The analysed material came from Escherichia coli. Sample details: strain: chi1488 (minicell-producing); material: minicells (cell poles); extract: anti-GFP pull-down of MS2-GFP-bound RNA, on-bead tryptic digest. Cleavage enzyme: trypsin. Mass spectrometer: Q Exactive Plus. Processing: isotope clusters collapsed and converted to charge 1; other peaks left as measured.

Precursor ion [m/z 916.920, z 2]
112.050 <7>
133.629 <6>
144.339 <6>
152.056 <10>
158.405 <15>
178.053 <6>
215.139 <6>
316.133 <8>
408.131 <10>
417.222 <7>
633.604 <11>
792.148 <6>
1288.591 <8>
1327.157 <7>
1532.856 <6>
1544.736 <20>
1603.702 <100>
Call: TQPAM(ox)PANMELTDGGQR
Estimated confidence: 0.55
Other contenders: n/a
Marked peaks: 417.222 = y4 | 1288.591 = y12 | 1603.702 = y15 | 215.139 = LT internal | 316.133 = PAM(ox) internal